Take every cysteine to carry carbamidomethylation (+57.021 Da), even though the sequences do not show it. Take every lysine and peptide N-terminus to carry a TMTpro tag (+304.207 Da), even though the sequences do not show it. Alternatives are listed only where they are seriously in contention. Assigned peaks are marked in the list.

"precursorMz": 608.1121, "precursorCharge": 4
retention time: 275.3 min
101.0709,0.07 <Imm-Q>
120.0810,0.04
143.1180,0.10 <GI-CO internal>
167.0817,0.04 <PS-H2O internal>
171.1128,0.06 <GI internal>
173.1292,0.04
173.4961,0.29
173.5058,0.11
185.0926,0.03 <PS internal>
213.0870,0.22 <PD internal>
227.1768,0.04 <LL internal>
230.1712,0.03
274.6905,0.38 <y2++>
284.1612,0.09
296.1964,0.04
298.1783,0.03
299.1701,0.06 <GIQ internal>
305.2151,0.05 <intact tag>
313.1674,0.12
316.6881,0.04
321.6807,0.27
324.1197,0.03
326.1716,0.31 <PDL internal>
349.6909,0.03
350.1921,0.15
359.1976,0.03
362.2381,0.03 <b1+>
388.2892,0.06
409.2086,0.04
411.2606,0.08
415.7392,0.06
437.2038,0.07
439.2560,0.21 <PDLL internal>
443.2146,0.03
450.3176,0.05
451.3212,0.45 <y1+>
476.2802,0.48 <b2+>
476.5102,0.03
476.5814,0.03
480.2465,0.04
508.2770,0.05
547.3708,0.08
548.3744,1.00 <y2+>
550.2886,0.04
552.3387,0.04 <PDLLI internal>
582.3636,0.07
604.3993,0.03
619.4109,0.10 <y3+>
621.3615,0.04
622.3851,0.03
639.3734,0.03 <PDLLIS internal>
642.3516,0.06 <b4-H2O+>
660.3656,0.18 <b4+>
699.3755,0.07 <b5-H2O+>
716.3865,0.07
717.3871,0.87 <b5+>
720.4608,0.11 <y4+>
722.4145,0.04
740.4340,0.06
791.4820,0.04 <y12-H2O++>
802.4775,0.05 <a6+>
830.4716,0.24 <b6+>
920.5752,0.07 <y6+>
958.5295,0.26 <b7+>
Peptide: GNPSGIQPDLLISLTAPK
Est. probability: 0.99
Lower-ranked matches: none
Mass error: +0.3 ppm
Intensity explained: 71%
Bond coverage: 11 of 17
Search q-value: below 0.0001
Source protein: NAD(P)H-hydrate epimerase (Naxe, Q8K4Z3)
Position in protein: 222-239
Neutral mass: 2428.419 Da
Order not shown by the fragments: P3-S4, P8-I12, S13-L14

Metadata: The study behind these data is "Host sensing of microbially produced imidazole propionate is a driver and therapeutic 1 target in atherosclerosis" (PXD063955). The sample was obtained from Mus musculus. The peptides come from proteins digested with trypsin. Fragmentation by HCD; spectra measured on Orbitrap Fusion.